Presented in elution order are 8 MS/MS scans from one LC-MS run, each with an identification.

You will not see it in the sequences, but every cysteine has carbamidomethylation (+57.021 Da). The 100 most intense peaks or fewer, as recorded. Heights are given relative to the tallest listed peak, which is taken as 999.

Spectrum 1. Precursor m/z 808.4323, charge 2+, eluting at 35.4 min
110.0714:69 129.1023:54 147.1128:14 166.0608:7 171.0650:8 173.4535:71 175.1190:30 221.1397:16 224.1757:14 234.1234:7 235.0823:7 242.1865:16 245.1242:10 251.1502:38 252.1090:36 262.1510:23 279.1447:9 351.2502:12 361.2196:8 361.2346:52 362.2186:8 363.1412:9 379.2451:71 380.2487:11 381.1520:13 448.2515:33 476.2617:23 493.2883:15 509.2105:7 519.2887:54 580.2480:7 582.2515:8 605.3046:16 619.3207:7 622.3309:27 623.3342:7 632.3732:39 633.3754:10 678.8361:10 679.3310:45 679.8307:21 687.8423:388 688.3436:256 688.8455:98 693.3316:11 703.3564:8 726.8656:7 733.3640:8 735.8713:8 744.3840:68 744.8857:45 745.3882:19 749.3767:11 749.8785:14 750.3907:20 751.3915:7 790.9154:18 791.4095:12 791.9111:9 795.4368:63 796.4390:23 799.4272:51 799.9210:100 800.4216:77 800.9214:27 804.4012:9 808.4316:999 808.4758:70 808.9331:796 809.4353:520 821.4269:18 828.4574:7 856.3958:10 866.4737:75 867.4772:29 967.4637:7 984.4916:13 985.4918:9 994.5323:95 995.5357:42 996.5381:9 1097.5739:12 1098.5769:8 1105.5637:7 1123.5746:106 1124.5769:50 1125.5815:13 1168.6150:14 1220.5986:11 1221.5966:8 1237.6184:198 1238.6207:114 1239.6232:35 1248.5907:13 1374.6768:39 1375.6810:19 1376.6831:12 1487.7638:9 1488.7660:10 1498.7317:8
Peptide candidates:
1) KLHNEQAYLASVSR 99%
Precursor mass error: +1.4 ppm
Cleavages seen: 13 of 13
Measured neutral mass: 1614.850 Da
Assignments: 110.0714 = imm(H), 175.1190 = y1, 224.1757 = b2-18, 242.1865 = b2, 245.1242 = y2-17, 251.1502 = int LH, 252.1090 = int HN, 262.1510 = y2, 351.2502 = a3, 361.2196 = y3, 361.2346 = b3-18, 362.2186 = b3-17, 363.1412 = int HNE-18, 379.2451 = b3, 380.2487 = b3 M+1, 381.1520 = int HNE, 448.2515 = y4, 476.2617 = b4-17, 493.2883 = b4, 509.2105 = int HNEQ, 519.2887 = y5, 605.3046 = b5-17, 622.3309 = b5, 623.3342 = b5 M+1, 632.3732 = y6, 633.3754 = y6 M+1, 678.8361 = y12-18^2+, 679.3310 = y12-17^2+, 679.8307 = y12-17^2+ M+1, 687.8423 = y12^2+, 688.3436 = y12^2+ M+1, 688.8455 = y12^2+ M+2, 733.3640 = b6-17, 735.8713 = y13-17^2+, 744.3840 = y13^2+, 744.8857 = y13^2+ M+1, 745.3882 = y13^2+ M+2, 750.3907 = b6, 751.3915 = b6 M+1, 795.4368 = y7, 796.4390 = y7 M+1, 799.4272 = precursor-18^2+, 799.9210 = precursor-17^2+, 800.4216 = precursor-17^2+ M+1, 800.9214 = precursor-17^2+ M+2, 804.4012 = b7-17, 808.4316 = precursor^2+, 808.9331 = precursor^2+ M+1, 809.4353 = precursor^2+ M+2, 821.4269 = b7, 866.4737 = y8, 867.4772 = y8 M+1, 967.4637 = b8-17, 984.4916 = b8, 985.4918 = b8 M+1, 994.5323 = y9, 995.5357 = y9 M+1, 996.5381 = y9 M+2, 1097.5739 = b9, 1098.5769 = b9 M+1, 1105.5637 = y10-18, 1123.5746 = y10, 1124.5769 = y10 M+1, 1125.5815 = y10 M+2, 1168.6150 = b10, 1220.5986 = y11-17, 1221.5966 = y11-17 M+1, 1237.6184 = y11, 1238.6207 = y11 M+1, 1239.6232 = y11 M+2, 1374.6768 = y12, 1375.6810 = y12 M+1, 1376.6831 = y12 M+2, 1487.7638 = y13, 1488.7660 = y13 M+1

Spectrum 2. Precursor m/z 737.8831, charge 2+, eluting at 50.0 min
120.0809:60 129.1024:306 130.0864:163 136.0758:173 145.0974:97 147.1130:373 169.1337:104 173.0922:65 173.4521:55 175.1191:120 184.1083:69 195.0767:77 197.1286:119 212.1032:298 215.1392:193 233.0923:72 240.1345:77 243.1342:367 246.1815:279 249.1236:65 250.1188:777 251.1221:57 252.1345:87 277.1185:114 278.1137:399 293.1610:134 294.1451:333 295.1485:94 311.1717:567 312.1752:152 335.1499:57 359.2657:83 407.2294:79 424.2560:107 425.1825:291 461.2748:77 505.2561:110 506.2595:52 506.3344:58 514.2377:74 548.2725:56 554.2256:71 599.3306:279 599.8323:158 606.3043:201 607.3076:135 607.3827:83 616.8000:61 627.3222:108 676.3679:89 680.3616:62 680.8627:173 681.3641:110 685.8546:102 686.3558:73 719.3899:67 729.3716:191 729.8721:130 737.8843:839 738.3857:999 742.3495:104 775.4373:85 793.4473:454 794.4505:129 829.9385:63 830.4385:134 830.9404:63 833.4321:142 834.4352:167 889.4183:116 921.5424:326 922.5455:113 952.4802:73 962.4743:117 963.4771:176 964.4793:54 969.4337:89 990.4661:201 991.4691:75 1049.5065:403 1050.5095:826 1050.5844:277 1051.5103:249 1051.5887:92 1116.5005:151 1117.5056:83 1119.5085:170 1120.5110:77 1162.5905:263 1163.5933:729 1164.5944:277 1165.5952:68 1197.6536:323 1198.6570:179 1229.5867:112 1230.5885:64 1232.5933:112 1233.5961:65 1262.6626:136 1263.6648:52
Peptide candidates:
1) NYFEKGETFLVK 99%
Precursor mass error: +0.9 ppm
Cleavages seen: 10 of 11
Measured neutral mass: 1473.752 Da
Assignments: 120.0809 = imm(F), 129.1024 = y1-18, 130.0864 = y1-17, 136.0758 = imm(Y), 147.1130 = y1, 246.1815 = y2, 250.1188 = a2, 251.1221 = a2 M+1, 278.1137 = b2, 359.2657 = y3, 425.1825 = b3, 461.2748 = y8^2+, 506.3344 = y4, 554.2256 = b4, 599.3306 = y10^2+, 599.8323 = y10^2+ M+1, 607.3827 = y5, 680.8627 = y11^2+, 681.3641 = y11^2+ M+1, 729.3716 = precursor-17^2+, 729.8721 = precursor-17^2+ M+1, 737.8843 = precursor^2+, 738.3857 = precursor^2+ M+1, 775.4373 = y7-18, 793.4473 = y7, 794.4505 = y7 M+1, 921.5424 = y8, 922.5455 = y8 M+1, 969.4337 = b8, 1050.5844 = y9, 1051.5887 = y9 M+1, 1116.5005 = b9, 1117.5056 = b9 M+1, 1197.6536 = y10, 1198.6570 = y10 M+1, 1229.5867 = b10, 1230.5885 = b10 M+1
Further peaks fit a co-eluting peptide: IEIETFDLSHDR (2+), giving 175.1191 = y1, 243.1342 = b2, 514.2377 = y4, 627.3222 = y5, 742.3495 = y6, 889.4183 = y7, 990.4661 = y8, 1119.5085 = y9, 1232.5933 = y10

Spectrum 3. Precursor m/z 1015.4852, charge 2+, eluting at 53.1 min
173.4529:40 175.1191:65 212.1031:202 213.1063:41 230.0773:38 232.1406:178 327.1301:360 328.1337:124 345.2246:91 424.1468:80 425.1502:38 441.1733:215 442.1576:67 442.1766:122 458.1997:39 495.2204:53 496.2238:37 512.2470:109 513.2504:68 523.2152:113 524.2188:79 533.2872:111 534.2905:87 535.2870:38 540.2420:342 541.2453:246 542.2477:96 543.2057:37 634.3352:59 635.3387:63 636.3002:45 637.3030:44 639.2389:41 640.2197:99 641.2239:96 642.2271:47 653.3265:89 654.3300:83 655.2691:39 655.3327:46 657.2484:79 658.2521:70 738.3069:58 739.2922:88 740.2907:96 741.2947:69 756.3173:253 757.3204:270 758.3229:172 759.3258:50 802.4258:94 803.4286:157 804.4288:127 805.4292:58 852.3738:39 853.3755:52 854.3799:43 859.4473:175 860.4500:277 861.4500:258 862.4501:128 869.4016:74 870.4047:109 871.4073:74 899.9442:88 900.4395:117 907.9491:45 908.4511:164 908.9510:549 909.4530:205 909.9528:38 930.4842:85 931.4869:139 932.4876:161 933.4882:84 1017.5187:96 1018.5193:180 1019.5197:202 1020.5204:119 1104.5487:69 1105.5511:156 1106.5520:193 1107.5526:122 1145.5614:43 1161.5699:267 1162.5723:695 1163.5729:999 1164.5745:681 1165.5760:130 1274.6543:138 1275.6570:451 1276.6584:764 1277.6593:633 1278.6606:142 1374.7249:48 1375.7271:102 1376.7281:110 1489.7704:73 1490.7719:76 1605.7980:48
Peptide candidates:
1) TDPNDNVIGSSAGPATGMLGR 99%
Precursor mass error: +1.2 ppm
Cleavages seen: 14 of 20
Measured neutral mass: 2028.956 Da
Assignments: 175.1191 = y1, 232.1406 = y2, 327.1301 = int DPN, 328.1337 = int DPN M+1, 345.2246 = y3, 441.1733 = int PNDN, 442.1576 = int DPND, 442.1766 = int PNDN M+1, 533.2872 = y5, 540.2420 = int PNDNV, 541.2453 = int PNDNV M+1, 542.2477 = int PNDNV M+2, 543.2057 = b5, 634.3352 = y6, 639.2389 = b6-18, 640.2197 = b6-17, 653.3265 = int PNDNVI, 657.2484 = b6, 738.3069 = b7-18, 739.2922 = b7-17, 756.3173 = b7, 802.4258 = y8, 852.3738 = b8-17, 859.4473 = y9, 869.4016 = b8, 930.4842 = y10, 1017.5187 = y11, 1104.5487 = y12, 1161.5699 = y13, 1274.6543 = y14

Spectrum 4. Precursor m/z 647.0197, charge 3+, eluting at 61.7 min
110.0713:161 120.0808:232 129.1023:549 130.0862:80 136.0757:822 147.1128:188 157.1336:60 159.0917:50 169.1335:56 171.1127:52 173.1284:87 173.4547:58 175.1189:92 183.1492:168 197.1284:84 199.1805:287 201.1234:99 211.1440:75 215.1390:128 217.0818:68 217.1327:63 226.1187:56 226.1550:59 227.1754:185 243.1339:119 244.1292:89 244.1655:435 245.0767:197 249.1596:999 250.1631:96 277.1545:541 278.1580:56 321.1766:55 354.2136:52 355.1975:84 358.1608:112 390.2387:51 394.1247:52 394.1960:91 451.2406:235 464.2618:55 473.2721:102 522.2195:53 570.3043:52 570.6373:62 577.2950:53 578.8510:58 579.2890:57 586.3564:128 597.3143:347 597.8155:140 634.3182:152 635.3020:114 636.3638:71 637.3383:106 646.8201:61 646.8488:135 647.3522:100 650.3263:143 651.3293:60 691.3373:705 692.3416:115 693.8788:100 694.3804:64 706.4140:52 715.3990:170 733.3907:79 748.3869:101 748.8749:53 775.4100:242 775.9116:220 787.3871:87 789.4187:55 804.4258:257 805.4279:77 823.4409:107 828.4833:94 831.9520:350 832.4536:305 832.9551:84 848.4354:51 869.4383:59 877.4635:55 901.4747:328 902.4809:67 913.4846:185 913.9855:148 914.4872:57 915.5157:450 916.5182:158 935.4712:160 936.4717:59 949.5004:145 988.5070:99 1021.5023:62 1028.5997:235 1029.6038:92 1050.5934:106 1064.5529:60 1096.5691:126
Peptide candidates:
1) IYLYDDKISLELTQPK 99%
Precursor mass error: +1.2 ppm
Cleavages seen: 14 of 15
Measured neutral mass: 1938.037 Da
Assignments: 129.1023 = y1-18, 130.0862 = y1-17, 136.0757 = imm(Y), 147.1128 = y1, 173.1284 = int IS-28, 197.1284 = int LT-18, 201.1234 = int IS, 215.1390 = int LT, 226.1187 = int QP, 226.1550 = y2-18, 243.1339 = int LE, 244.1292 = int DK, 244.1655 = y2, 249.1596 = a2, 250.1631 = a2 M+1, 277.1545 = b2, 278.1580 = b2 M+1, 354.2136 = y3-18, 355.1975 = y3-17, 390.2387 = b3, 394.1247 = int YDD, 473.2721 = y4, 522.2195 = int YDDK, 578.8510 = y10^2+, 586.3564 = y5, 636.3638 = y11^2+, 693.8788 = y12^2+, 694.3804 = y12^2+ M+1, 715.3990 = y6, 775.4100 = y13^2+, 775.9116 = y13^2+ M+1, 823.4409 = y14-17^2+, 828.4833 = y7, 831.9520 = y14^2+, 832.4536 = y14^2+ M+1, 832.9551 = y14^2+ M+2, 913.4846 = y15^2+, 913.9855 = y15^2+ M+1, 914.4872 = y15^2+ M+2, 915.5157 = y8, 916.5182 = y8 M+1, 1028.5997 = y9, 1029.6038 = y9 M+1

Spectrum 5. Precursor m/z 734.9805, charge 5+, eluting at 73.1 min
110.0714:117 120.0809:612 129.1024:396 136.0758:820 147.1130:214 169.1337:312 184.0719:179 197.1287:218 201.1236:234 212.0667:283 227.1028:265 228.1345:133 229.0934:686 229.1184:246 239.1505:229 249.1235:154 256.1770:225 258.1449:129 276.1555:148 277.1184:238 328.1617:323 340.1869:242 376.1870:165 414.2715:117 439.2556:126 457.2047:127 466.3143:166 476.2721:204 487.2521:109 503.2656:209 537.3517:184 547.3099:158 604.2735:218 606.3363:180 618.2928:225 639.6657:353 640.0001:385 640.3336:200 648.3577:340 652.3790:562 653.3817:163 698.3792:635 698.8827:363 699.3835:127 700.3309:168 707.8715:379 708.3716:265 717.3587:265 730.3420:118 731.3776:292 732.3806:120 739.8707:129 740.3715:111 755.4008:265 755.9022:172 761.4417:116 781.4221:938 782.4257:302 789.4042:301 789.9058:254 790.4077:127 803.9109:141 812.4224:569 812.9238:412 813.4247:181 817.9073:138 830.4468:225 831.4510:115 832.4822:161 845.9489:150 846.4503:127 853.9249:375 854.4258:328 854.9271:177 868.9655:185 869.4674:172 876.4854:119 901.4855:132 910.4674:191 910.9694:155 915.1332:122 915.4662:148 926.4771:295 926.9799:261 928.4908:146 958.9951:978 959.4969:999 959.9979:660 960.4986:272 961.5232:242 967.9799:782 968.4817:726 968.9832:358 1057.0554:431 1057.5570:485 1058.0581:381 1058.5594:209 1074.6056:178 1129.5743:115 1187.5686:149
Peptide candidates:
1) VRPIADEFGSDKVYELDINNPSHLEALTASLEK 99%
Precursor mass error: +3.7 ppm
Cleavages seen: 25 of 32
Measured neutral mass: 3669.866 Da
Assignments: 110.0714 = imm(H), 120.0809 = b2-17^2+, 129.1024 = y1-18, 136.0758 = imm(Y), 147.1130 = y1, 201.1236 = int SL, 228.1345 = int IN, 229.0934 = int NN, 229.1184 = int LD, 239.1505 = b2-17, 249.1235 = int EF-28, 256.1770 = b2, 258.1449 = y2-18, 276.1555 = y2, 277.1184 = int EF, 457.2047 = int DINN, 466.3143 = b4, 476.2721 = y4, 537.3517 = b5, 547.3099 = y5, 606.3363 = y11^2+, 648.3577 = y6, 652.3790 = b6, 653.3817 = b6 M+1, 698.3792 = y13^2+, 698.8827 = y13^2+ M+1, 699.3835 = y13^2+ M+2, 707.8715 = b13^2+, 708.3716 = b13^2+ M+1, 731.3776 = precursor-18^5+, 755.4008 = y14^2+, 755.9022 = y14^2+ M+1, 761.4417 = y7, 781.4221 = b7, 782.4257 = b7 M+1, 789.4042 = b14^2+, 789.9058 = b14^2+ M+1, 790.4077 = b14^2+ M+2, 803.9109 = y15-17^2+, 812.4224 = y15^2+, 812.9238 = y15^2+ M+1, 813.4247 = y15^2+ M+2, 832.4822 = y8, 853.9249 = b15^2+, 854.4258 = b15^2+ M+1, 854.9271 = b15^2+ M+2, 868.9655 = y16^2+, 869.4674 = y16^2+ M+1, 910.4674 = b16^2+, 910.9694 = b16^2+ M+1, 915.1332 = y25^3+, 915.4662 = y25^3+ M+1, 926.4771 = y17^2+, 926.9799 = y17^2+ M+1, 928.4908 = b8, 961.5232 = y9, 967.9799 = b17^2+, 968.4817 = b17^2+ M+1, 968.9832 = b17^2+ M+2, 1074.6056 = y10, 1187.5686 = b11

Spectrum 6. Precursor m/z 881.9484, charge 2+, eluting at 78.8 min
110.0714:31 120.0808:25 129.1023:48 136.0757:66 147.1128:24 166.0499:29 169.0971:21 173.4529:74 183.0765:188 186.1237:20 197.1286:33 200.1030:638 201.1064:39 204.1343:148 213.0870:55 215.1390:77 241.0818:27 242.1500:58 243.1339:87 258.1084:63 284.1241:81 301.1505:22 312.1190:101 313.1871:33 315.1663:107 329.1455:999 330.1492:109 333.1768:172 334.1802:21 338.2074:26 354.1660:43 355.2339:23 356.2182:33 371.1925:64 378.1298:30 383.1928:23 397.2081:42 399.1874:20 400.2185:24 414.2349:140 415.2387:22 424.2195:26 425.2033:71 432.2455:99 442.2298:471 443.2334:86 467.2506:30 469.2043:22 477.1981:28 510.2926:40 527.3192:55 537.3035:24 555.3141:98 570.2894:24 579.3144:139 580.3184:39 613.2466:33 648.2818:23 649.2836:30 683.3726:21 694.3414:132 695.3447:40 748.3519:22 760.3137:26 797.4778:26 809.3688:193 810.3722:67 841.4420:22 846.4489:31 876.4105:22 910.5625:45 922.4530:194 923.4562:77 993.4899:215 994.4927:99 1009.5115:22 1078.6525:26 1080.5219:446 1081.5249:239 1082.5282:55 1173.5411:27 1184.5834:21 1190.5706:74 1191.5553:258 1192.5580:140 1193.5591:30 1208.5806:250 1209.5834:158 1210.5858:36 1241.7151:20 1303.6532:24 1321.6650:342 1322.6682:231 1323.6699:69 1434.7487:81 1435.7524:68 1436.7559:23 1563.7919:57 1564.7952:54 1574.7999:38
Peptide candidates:
1) AQEIIQSAIDDFVEGK 99%
Precursor mass error: +2.1 ppm
Cleavages seen: 14 of 15
Measured neutral mass: 1761.882 Da
Assignments: 120.0808 = imm(F), 129.1023 = y1-18, 147.1128 = y1, 183.0765 = b2-17, 186.1237 = y2-18, 200.1030 = b2, 201.1064 = b2 M+1, 204.1343 = y2, 215.1390 = int EI-28, 242.1500 = int IQ, 243.1339 = int EI, 258.1084 = int QE, 301.1505 = a3, 312.1190 = b3-17, 315.1663 = y3-18, 329.1455 = b3, 330.1492 = b3 M+1, 333.1768 = y3, 334.1802 = y3 M+1, 338.2074 = int EII-18, 355.2339 = int IIQ, 356.2182 = int EII, 371.1925 = int QEI, 378.1298 = int DDF, 400.2185 = int IQSA, 414.2349 = y4-18, 415.2387 = y4-18 M+1, 424.2195 = b4-18, 425.2033 = b4-17, 432.2455 = y4, 442.2298 = b4, 443.2334 = b4 M+1, 477.1981 = int DDFV, 527.3192 = a5, 537.3035 = b5-18, 555.3141 = b5, 579.3144 = y5, 580.3184 = y5 M+1, 683.3726 = b6, 694.3414 = y6, 695.3447 = y6 M+1, 809.3688 = y7, 810.3722 = y7 M+1, 841.4420 = b8, 922.4530 = y8, 923.4562 = y8 M+1, 993.4899 = y9, 994.4927 = y9 M+1, 1080.5219 = y10, 1081.5249 = y10 M+1, 1082.5282 = y10 M+2, 1184.5834 = b11, 1190.5706 = y11-18, 1191.5553 = y11-17, 1192.5580 = y11-17 M+1, 1193.5591 = y11-17 M+2, 1208.5806 = y11, 1209.5834 = y11 M+1, 1210.5858 = y11 M+2, 1303.6532 = y12-18, 1321.6650 = y12, 1322.6682 = y12 M+1, 1323.6699 = y12 M+2, 1434.7487 = y13, 1435.7524 = y13 M+1, 1436.7559 = y13 M+2, 1563.7919 = y14, 1564.7952 = y14 M+1
Further peaks fit a co-eluting peptide: VKVELEVLPAYMNAPDAMADDAIEIHPGTPNVYFTNHISK (5+), giving 797.4778 = b7, 846.4489 = y7, 910.5625 = b8, 1009.5115 = y8, 1078.6525 = b10, 1241.7151 = b11, 1574.7999 = y14

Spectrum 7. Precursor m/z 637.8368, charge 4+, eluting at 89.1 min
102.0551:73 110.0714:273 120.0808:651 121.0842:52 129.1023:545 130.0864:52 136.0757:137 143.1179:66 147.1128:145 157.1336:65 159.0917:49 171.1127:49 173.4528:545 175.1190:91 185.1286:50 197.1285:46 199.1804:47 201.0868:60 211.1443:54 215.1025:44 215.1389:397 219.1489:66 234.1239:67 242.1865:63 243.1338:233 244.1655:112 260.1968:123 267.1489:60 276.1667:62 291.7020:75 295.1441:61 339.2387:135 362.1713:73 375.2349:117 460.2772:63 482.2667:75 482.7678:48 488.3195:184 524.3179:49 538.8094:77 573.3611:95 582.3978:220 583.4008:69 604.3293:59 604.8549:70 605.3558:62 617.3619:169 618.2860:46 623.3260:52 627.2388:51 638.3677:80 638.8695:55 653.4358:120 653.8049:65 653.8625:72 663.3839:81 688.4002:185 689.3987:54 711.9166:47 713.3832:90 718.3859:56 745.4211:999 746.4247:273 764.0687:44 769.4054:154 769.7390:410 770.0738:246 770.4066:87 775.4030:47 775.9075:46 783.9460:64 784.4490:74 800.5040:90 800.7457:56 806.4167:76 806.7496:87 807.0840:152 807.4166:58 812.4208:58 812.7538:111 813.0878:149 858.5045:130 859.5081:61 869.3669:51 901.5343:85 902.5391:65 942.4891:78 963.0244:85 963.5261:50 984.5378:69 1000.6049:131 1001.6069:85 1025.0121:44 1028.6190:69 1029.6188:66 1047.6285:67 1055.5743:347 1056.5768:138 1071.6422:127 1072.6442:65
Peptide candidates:
1) IETGSHDEISGITHAVNTLLAELK 99%
Precursor mass error: +0.0 ppm
Cleavages seen: 13 of 23
Measured neutral mass: 2547.318 Da
Assignments: 102.0551 = imm(E), 110.0714 = imm(H), 129.1023 = y1-18, 130.0864 = y1-17, 147.1128 = y1, 215.1389 = a2, 242.1865 = y2-18, 243.1338 = b2, 260.1968 = y2, 460.2772 = y4, 573.3611 = y5, 604.8549 = y11^2+, 605.3558 = y11^2+ M+1, 711.9166 = y13^2+, 769.4054 = y22^3+, 769.7390 = y22^3+ M+1, 770.0738 = y22^3+ M+2, 770.4066 = y22^3+ M+3, 783.9460 = y15^2+, 784.4490 = y15^2+ M+1, 812.4208 = y23^3+, 812.7538 = y23^3+ M+1, 813.0878 = y23^3+ M+2, 869.3669 = b8, 901.5343 = y8, 902.5391 = y8 M+1, 1000.6049 = y9, 1001.6069 = y9 M+1, 1071.6422 = y10, 1072.6442 = y10 M+1

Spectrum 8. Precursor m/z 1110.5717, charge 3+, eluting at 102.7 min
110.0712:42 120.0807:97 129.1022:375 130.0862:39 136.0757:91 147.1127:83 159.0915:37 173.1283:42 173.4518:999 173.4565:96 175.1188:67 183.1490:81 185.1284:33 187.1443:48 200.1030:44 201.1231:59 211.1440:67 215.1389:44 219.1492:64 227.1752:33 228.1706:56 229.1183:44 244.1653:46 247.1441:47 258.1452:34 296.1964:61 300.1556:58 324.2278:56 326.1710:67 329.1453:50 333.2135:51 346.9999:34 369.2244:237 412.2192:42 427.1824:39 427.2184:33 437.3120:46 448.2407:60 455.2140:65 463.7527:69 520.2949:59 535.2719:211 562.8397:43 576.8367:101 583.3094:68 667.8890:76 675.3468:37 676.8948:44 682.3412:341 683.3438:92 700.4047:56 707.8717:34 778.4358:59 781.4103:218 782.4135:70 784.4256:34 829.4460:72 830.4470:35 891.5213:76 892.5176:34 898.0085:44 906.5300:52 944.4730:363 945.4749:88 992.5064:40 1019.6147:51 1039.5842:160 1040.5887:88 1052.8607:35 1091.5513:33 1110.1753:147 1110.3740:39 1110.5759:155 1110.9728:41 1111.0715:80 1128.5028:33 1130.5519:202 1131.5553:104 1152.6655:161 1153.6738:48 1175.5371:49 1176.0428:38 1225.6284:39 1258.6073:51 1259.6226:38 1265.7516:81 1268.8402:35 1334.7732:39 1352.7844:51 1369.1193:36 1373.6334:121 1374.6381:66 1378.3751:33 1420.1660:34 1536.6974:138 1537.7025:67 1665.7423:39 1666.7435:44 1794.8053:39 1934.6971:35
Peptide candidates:
1) FVKPLDEPLLISLAQEYDQWYVFSDSVK 99%
Precursor mass error: +0.8 ppm
Cleavages seen: 20 of 27
Measured neutral mass: 3328.693 Da
Assignments: 120.0807 = imm(F), 129.1022 = y1-18, 130.0862 = y1-17, 136.0757 = imm(Y), 147.1127 = y1, 159.0915 = imm(W), 173.1283 = int IS-28, 183.1490 = int PL-28, 185.1284 = int LA, 200.1030 = int AQ, 201.1231 = int IS, 211.1440 = int PL, 219.1492 = a2, 227.1752 = int LL, 228.1706 = y2-18, 229.1183 = int LD, 247.1441 = b2, 324.2278 = int PLL, 326.1710 = int PLD, 329.1453 = int AQE, 333.2135 = y3, 437.3120 = int PLLI, 448.2407 = y4, 455.2140 = int PLDE, 463.7527 = b8^2+, 520.2949 = b9^2+, 535.2719 = y5, 576.8367 = b10^2+, 667.8890 = b12-18^2+, 676.8948 = b12^2+, 682.3412 = y6, 683.3438 = y6 M+1, 700.4047 = b6, 781.4103 = y7, 782.4135 = y7 M+1, 829.4460 = b7, 830.4470 = b7 M+1, 944.4730 = y8, 945.4749 = y8 M+1, 1039.5842 = b9, 1040.5887 = b9 M+1, 1110.5759 = precursor^3+, 1130.5519 = y9, 1131.5553 = y9 M+1, 1152.6655 = b10, 1153.6738 = b10 M+1, 1258.6073 = y10, 1265.7516 = b11, 1334.7732 = b12-18, 1352.7844 = b12, 1373.6334 = y11, 1374.6381 = y11 M+1, 1536.6974 = y12, 1537.7025 = y12 M+1, 1665.7423 = y13, 1666.7435 = y13 M+1

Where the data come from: The study's record names Sulfurospirillum multivorans and Sulfurospirillum cavolei NBRC 109482. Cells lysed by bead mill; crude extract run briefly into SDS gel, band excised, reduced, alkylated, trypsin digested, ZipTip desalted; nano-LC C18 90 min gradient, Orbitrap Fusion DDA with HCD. The sample: material: cells; extract: crude extract, short SDS gel cleanup. The digestion used trypsin. Fragmentation was carried out by HCD, with Orbitrap Fusion as the instrument.